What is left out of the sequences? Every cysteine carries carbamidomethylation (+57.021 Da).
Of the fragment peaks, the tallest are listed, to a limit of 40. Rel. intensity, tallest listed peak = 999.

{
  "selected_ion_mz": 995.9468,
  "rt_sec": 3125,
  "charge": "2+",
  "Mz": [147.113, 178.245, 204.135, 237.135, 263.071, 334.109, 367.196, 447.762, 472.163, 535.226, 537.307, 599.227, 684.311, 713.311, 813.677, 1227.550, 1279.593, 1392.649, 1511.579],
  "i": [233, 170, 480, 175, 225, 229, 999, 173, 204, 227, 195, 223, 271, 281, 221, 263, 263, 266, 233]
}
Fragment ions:
| m/z | ion |
|---|---|
| 147.113 | y1+ |
| 204.135 | y2+ |
| 263.071 | b2+ |
| 334.109 | b3+ |
| 367.196 | y3+ |
| 535.226 | b5-CH4SO+ |
| 537.307 | y5+ |
| 599.227 | b5+ |
| 1279.593 | y11+ |
Match: M(ox)DAHQLTEEGYYGIYGK
Estimated confidence: high
Mass error: +0.6 ppm
Observed mass: 1989.879 Da

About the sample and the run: The peptides result from digestion with trypsin. The instrument was Q Exactive, and the fragmentation method was HCD.